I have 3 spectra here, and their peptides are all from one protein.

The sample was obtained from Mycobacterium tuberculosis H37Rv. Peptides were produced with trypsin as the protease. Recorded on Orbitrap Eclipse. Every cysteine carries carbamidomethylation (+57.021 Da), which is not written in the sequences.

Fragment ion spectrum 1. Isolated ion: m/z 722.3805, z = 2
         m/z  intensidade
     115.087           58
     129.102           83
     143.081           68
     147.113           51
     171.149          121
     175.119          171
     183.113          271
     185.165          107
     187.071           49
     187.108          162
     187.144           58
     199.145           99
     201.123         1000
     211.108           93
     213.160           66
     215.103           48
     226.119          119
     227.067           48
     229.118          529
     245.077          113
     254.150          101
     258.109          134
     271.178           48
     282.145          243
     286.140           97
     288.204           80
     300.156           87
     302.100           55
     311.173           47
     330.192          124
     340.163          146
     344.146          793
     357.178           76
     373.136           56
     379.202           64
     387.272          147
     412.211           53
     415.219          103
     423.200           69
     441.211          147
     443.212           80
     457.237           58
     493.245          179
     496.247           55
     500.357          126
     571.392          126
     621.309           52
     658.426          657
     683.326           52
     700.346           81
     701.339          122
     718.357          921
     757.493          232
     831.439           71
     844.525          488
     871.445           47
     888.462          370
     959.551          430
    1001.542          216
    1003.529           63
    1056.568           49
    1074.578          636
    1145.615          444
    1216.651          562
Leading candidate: VEDVLGLPQNTMK (prob. 99%)
Assignments: 201.123 a2 | 718.357 y6 | 344.146 b3 | 229.118 b2 | 888.462 y8 | 1001.542 y9 | 493.245 y4 | 441.211 internal PQNT | 340.163 internal PQN | 415.219 a4 | 211.108 b2-H2O | 129.102 y1-H2O | 700.346 y6-H2O | 443.212 b4 | 831.439 y7 | 379.202 y3 | 621.309 y5 | 147.113 y1
Likely co-fragmented peptide: EVAADDSVSAIVLR, 2+, precursor 722.88. Ions: 175.119 y1 | 288.204 y2 | 300.156 b3 | 387.272 y3 | 500.357 y4 | 571.392 y5 | 658.426 y6 | 757.493 y7 | 844.525 y8 | 959.551 y9 | 1074.578 y10 | 1145.615 y11 | 1216.651 y12

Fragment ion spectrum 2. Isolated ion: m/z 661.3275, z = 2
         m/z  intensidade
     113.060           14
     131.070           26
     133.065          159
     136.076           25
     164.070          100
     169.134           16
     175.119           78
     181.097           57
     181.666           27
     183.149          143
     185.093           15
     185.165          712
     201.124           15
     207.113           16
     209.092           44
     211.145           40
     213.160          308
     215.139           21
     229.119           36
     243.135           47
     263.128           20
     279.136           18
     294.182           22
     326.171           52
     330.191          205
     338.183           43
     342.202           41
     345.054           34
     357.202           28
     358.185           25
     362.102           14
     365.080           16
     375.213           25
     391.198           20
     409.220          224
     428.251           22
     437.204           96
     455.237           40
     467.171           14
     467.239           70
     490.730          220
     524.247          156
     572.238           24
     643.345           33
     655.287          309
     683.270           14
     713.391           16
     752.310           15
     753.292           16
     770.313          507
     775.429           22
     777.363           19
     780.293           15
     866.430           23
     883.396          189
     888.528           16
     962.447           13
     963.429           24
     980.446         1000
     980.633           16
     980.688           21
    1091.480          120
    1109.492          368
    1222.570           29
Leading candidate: VIEPIDMDAYR (prob. 99%)
Assignments: 980.446 y8 | 185.165 a2 | 770.313 y6 | 1109.492 y9 | 655.287 y5 | 213.160 b2 | 409.220 y3 | 490.730 y8(2+) | 883.396 y7 | 524.247 y4 | 183.149 internal PI-CO | 1091.480 y9-H2O | 175.119 y1 | 326.171 internal PID | 243.135 internal IE | 338.183 y2 | 342.202 b3 | 211.145 internal PI | 229.119 internal ID | 1222.570 y10 | 136.076 Y immonium | 572.238 internal PIDMD | 963.429 y8-NH3 | 215.139 internal IE-CO | 753.292 y6-NH3 | 201.124 internal ID-CO | 362.102 internal DMD | 962.447 y8-H2O

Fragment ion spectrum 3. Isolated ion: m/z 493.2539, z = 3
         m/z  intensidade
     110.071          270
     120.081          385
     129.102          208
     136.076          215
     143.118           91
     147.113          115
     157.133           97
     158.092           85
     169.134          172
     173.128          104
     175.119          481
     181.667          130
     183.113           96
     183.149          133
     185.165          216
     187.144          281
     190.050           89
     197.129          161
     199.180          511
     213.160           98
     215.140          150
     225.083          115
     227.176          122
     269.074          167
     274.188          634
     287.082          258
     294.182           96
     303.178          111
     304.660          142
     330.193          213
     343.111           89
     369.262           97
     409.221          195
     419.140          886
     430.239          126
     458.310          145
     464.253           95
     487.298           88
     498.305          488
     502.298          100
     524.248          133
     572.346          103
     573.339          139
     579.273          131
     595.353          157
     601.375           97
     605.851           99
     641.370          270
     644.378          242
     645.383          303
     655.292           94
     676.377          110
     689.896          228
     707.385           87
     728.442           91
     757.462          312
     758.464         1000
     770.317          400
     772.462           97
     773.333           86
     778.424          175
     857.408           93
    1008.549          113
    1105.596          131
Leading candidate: RVIEPIDMDAYR (prob. 99%)
Assignments: 498.305 b4 | 175.119 y1 | 770.317 y6 | 120.081 b2-NH3(2+) | 136.076 Y immonium | 409.221 y3 | 595.353 b5 | 524.248 y4 | 369.262 b3 | 655.292 y5 | 158.092 y1-NH3
Likely co-fragmented peptide: LILADAIVR, 2+, precursor 492.32. Ions: 227.176 b2 | 274.188 y2 | 458.310 y4 | 573.339 y5 | 644.378 y6 | 757.462 y7

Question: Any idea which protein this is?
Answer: Malate synthase G (glcB, P9WK17).

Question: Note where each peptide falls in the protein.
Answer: RVIEPIDMDAYR (71-82), VIEPIDMDAYR (72-82), VEDVLGLPQNTMK (416-428).

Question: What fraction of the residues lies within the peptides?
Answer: Sequence coverage is 3% (25 of 741 residues).